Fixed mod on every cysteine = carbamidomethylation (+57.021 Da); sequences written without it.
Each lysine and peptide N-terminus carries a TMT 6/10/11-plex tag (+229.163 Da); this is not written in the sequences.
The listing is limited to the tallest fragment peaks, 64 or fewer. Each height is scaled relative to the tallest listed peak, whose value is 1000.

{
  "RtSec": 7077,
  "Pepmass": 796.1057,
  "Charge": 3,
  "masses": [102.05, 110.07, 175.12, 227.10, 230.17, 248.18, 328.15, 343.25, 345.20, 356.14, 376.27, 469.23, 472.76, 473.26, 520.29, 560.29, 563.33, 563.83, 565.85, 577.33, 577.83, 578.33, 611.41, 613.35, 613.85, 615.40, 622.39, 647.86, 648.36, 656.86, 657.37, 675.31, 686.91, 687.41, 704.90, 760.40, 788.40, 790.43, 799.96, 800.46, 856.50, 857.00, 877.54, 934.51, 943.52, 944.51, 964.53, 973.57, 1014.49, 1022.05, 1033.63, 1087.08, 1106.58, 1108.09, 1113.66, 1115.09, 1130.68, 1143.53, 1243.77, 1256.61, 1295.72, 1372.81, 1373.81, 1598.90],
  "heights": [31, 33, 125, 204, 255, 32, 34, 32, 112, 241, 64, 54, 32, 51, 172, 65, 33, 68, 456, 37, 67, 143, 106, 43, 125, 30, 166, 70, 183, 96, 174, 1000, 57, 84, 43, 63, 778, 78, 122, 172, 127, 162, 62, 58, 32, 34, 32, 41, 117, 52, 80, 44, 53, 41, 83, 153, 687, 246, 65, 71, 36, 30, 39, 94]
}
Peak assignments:
102.05	Imm-E
175.12	y1
227.10	int PE
230.17	cleaved tag
345.20	b1
356.14	int PEE
469.23	int LPEE
520.29	y4
560.29	b3
565.85	y8(2+)
611.41	int PGVK
622.39	y9(2+)
675.31	b4
686.91	y10(2+)
687.41	y10(2+) iso1
760.40	a5
788.40	b5
790.43	prec-NH3(3+)
799.96	y12(2+)
800.46	y12(2+) iso1
856.50	y13(2+)
857.00	y13(2+) iso1
877.54	y5
1014.49	b7
1033.63	y7
1113.66	y8-NH3
1130.68	y8
1143.53	b8
1243.77	y9
1256.61	b9
1372.81	y10
1373.81	y10 iso1
1598.90	y12
Best candidate: DTNDLPEELPGVKPFTR
Confidence in the match: high, 99%
Modified residues: only the fixed ones
Explained intensity: 76%
Bond coverage: 11 of 16
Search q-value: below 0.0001
From protein: Methylmalonyl-CoA mutase, mitochondrial (MMUT, A0ABI7YG47)
Position in protein: 77-93
Taxon: Felis catus
Residues whose order the peaks leave open: T2-N3, P6-E7, G11-V12, P14-T16

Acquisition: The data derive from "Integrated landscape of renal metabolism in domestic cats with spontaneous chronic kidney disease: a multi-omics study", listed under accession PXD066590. Organism of origin: Felis catus. Proteins were subjected to digestion with trypsin. Instrument of acquisition: Orbitrap Fusion Lumos.